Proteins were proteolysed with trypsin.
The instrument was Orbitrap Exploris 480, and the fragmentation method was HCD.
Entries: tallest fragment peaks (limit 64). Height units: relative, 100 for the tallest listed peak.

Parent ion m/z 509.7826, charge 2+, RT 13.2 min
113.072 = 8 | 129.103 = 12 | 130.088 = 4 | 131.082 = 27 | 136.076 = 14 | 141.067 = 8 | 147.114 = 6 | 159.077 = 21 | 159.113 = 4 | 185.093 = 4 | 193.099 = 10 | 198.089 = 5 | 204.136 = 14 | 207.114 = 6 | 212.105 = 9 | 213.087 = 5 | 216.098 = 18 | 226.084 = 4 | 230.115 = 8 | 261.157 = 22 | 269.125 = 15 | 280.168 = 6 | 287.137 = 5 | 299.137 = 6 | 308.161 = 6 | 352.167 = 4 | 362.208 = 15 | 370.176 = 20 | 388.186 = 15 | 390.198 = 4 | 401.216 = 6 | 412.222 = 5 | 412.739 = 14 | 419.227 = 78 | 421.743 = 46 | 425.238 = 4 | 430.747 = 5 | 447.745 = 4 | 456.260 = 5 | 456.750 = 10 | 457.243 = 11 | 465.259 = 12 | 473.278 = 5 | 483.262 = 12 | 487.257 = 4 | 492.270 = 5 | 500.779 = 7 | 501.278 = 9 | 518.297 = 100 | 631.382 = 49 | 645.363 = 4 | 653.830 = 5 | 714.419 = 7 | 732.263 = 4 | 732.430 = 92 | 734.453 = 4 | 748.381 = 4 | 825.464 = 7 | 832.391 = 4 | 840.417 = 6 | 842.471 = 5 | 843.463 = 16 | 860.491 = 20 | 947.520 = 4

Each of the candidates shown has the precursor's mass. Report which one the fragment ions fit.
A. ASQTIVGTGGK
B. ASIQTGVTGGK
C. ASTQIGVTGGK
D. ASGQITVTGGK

Selected: A, ASQTIVGTGGK. b and y ions matched to peaks: 14 for A, 9 for B, 11 for C and 10 for D.

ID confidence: secure
Ions assigned: 129.103 = y1-H2O; 130.088 = y1-NH3; 131.082 = a2; 141.067 = b2-H2O; 147.114 = y1; 159.077 = b2; 198.089 = int SQ-H2O; 204.136 = y2; 212.105 = int QT-H2O; 216.098 = int SQ; 230.115 = int QT; 261.157 = y3; 269.125 = b3-H2O; 287.137 = b3; 362.208 = y4; 370.176 = b4-H2O; 388.186 = b4; 401.216 = y5-H2O; 419.227 = y5; 421.743 = y9-H2O^2; 430.747 = y9^2; 465.259 = y10-H2O^2; 483.262 = b5-H2O; 500.779 = p-H2O^2; 518.297 = y6; 631.382 = y7; 714.419 = y8-H2O; 732.430 = y8; 842.471 = y9-H2O; 843.463 = y9-NH3; 860.491 = y9; 947.520 = y10